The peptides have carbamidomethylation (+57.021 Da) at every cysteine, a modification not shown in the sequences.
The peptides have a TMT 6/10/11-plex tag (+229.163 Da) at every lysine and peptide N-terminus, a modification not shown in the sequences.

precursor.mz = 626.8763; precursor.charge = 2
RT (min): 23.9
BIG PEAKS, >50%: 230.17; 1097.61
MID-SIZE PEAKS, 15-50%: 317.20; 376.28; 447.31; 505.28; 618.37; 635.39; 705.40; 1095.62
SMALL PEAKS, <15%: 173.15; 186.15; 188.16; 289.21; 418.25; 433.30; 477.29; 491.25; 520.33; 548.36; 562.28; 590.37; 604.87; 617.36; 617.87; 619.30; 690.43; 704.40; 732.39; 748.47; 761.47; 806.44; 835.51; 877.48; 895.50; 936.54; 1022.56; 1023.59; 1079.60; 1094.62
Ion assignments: 376.28 = y1 +K; 447.31 = y2 +A; 548.36 = y3 +T; 635.39 = y4 +S; 748.47 = y5 +I; 835.51 = y6 +S; 317.20 = b1 +S; 418.25 = b2 +T; 505.28 = b3 +S; 618.37 = b4 +I; 705.40 = b5 +S; 806.44 = b6 +T; 877.48 = b7 +A; 289.21 = a1; 477.29 = a3; 590.37 = a4; 617.87 = p-H2O++; 230.17 = tag ion
Matches:
  STSISTAK - 0.99
Mods: only the fixed ones | Theoretical neutral mass: 1251.7440 Da | Error: -4.8 ppm | Matched intensity: 56% | Bond coverage: 7 of 7 | Protein match: DNA polymerase epsilon catalytic subunit A (POLE, Q07864) | Protein positions: 1051-1058 | Protein's organism: Homo sapiens | Precursor neutral mass: 1251.738 Da | Order not fixed by the main ion series: none

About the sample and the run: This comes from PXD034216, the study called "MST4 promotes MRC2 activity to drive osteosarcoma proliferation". Biological source: Homo sapiens. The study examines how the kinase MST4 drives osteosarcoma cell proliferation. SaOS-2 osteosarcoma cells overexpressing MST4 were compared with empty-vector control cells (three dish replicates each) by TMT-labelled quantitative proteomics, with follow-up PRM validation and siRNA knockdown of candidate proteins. Sample conditions: strain: SaOS-2; material: osteosarcoma cells; tmt mix: MST4 overexpression and empty vector control, three replicates each. The sample was digested using trypsin. Acquired on Orbitrap Fusion with HCD.